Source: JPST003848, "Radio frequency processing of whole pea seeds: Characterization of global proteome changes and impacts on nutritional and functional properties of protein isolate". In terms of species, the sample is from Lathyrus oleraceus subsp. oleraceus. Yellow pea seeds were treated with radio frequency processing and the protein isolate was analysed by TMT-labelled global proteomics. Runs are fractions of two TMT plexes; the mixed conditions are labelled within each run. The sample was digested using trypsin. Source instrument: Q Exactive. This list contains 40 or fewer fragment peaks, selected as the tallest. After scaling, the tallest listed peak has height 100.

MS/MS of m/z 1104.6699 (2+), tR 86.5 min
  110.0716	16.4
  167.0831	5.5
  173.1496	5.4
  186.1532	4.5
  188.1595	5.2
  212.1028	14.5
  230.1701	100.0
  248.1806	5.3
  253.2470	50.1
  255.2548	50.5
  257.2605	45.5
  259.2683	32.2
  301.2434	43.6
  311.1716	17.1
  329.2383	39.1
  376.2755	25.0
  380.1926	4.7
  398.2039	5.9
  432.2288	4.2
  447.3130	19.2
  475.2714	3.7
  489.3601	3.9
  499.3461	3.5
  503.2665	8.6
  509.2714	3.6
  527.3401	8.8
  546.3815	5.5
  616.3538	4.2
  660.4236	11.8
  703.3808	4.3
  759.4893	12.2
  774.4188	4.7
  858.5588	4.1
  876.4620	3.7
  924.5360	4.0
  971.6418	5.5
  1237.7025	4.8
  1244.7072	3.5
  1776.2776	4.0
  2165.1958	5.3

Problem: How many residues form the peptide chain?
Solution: Residues: 17.

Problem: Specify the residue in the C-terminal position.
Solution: Residue: lysine (K).

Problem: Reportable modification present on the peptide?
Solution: Yes, the following: a TMT 6/10/11-plex tag on the N-terminus and a TMT 6/10/11-plex tag on K17.

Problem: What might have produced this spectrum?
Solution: (tmt)-VPTPNVSVVDLVVNVAK(tmt) (near certain, 99%)

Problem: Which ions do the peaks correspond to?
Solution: 376.2755 y1 +K(tmt), 447.3130 y2 +A, 546.3815 y3 +V, 660.4236 y4 +N, 759.4893 y5 +V, 858.5588 y6 +V, 971.6418 y7 +L, 329.2383 b1 +(tmt)-V, 527.3401 b3 +PT, 924.5360 b7, 1237.7025 b10 +VVD, 301.2434 a1, 499.3461 a3, 311.1716 PNV internal, 398.2039 PNVS internal, 509.2714 PTPNV internal, 230.1701 tag ion